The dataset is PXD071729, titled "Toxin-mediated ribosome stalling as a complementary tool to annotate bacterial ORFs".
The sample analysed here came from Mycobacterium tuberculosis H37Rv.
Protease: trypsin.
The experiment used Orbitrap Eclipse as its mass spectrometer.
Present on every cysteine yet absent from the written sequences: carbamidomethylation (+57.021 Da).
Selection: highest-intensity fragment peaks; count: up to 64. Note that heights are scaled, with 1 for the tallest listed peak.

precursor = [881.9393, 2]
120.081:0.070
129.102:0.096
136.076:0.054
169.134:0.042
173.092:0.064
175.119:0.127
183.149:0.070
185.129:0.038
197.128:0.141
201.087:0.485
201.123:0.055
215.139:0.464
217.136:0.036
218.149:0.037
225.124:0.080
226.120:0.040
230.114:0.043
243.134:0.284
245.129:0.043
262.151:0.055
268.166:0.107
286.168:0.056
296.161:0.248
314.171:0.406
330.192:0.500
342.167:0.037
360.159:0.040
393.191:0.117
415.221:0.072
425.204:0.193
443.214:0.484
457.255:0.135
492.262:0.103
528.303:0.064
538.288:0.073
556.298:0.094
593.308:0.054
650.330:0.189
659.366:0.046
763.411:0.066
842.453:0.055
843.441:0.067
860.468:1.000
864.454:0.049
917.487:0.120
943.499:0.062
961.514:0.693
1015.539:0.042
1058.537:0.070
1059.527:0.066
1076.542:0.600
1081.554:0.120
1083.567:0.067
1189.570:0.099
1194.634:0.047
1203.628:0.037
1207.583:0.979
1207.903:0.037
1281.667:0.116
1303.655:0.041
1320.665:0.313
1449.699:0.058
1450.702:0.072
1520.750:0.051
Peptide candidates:
#1 EIAEIMDTPIGTVMSR | 0.99
Modified residues: none | Molecular formula: C74H127N19O26S2 | Monoisotopic mass: 1761.8641 Da | Error: -0.0 ppm | Cleavages seen: 14 of 15 | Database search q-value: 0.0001 | Source protein: ECF RNA polymerase sigma factor SigH (sigH, P9WGH9) | Protein's organism: Mycobacterium tuberculosis
Explained peaks: [(173.09, "internal-AE-CO"), (175.12, "y1"), (185.13, "internal-IA"), (201.09, "internal-AE"), (201.12, "internal-TV"), (215.14, "a2"), (225.12, "b2-H2O"), (243.13, "b2"), (262.15, "y2"), (268.17, "internal-PIG"), (296.16, "b3-H2O"), (314.17, "b3"), (360.16, "internal-IMD"), (393.19, "y3"), (415.22, "a4"), (425.20, "b4-H2O"), (443.21, "b4"), (492.26, "y4"), (528.30, "a5"), (538.29, "b5-H2O"), (556.30, "b5"), (593.31, "y5"), (650.33, "y6"), (763.41, "y7"), (842.45, "y8-H2O"), (843.44, "y8-NH3"), (860.47, "y8"), (943.50, "y9-H2O"), (961.51, "y9"), (1058.54, "y10-H2O"), (1076.54, "y10"), (1189.57, "y11-H2O"), (1207.58, "y11"), (1320.67, "y12"), (1449.70, "y13"), (1450.70, "y13 isotope"), (1520.75, "y14")]